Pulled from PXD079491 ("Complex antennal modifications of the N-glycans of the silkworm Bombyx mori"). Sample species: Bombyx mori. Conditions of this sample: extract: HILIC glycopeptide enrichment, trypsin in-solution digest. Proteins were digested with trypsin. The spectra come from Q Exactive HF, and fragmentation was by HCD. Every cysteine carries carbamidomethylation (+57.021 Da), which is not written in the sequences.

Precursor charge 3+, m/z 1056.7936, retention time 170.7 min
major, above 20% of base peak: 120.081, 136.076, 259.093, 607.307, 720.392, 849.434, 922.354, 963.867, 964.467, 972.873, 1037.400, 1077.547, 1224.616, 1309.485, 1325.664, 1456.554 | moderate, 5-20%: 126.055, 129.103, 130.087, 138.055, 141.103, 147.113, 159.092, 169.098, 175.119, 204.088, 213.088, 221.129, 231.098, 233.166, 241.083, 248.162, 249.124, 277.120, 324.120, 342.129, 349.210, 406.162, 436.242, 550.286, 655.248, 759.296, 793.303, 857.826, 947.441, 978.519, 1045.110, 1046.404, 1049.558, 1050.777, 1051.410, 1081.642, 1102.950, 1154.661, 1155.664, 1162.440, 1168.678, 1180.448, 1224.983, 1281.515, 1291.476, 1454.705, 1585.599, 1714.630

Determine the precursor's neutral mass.
First m/z − 1.00728, then × 3: 3167.359 Da.

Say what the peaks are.
y1 +K 147.113
y2 +T 248.162
y3 +T 349.210
y4 +S 436.242
y5 +N 550.286
y6 +G 607.307
y7 +L 720.392
y8 +E 849.434
y9 +D 964.467
y10 +I 1077.547
y11 +F 1224.616
y12 +T 1325.664
y13 +E 1454.705
b6 759.296
b7 +Y 922.354
b8 +E 1051.410
b9 +E 1180.448
b10 +E 1309.485
b10++ 655.248
b11 +F 1456.554
b12 +E 1585.599
b12++ 793.303
b13 +E 1714.630
b13++ 857.826
b15++ +ET 972.873
b16++ +F 1046.404
b17++ +I 1102.950
b19++ +DE 1224.983
b20++ +L 1281.515
y1-H2O 129.103
y1-NH3 130.087
y9-NH3 947.441
b9-H2O 1162.440
b10-H2O 1291.476
b15-H2O++ 963.867
b16-H2O++ 1037.400
p-H2O+++ 1050.777
int. ET-H2O 213.088
int. TF-CO 221.129
int. ET 231.098
int. EE-H2O 241.083
int. TF 249.124
int. EE 259.093
int. FE 277.120
int. FEE 406.162
F immonium 120.081
Y immonium 136.076

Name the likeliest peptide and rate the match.
ESFEEHYEEEFEEETFIDELGNSTTK (very high, 98%)

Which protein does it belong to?
Uncharacterized protein (A0A8R2R4S7), residues 41 to 66.